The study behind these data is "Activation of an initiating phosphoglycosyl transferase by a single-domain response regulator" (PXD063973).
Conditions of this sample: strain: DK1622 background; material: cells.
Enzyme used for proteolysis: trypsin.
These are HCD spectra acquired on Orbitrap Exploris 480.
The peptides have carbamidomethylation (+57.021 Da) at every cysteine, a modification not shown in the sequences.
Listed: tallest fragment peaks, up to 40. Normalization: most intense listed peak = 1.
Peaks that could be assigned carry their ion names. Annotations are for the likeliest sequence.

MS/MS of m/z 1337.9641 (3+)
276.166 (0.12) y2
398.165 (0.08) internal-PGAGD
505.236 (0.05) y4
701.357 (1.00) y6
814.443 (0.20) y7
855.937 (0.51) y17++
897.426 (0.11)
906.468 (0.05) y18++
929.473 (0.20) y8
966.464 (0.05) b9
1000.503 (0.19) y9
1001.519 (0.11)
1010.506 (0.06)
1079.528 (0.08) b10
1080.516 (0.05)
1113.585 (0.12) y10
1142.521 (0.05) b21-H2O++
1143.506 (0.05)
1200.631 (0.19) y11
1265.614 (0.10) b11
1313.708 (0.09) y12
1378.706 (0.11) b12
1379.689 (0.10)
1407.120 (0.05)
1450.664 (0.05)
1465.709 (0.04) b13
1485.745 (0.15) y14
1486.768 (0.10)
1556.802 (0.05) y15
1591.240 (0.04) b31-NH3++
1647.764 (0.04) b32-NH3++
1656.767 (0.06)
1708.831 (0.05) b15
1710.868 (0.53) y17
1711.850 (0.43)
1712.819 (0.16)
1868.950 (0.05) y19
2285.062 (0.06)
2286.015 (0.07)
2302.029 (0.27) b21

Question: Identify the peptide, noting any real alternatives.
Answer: VAGNCDVLHLWLSNESSCTGTPGAGDLSLADIPVNDTR, probability 99%

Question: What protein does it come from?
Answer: Fibronectin type III domain protein (MXAN_2561, Q1D993), residues 72 to 109.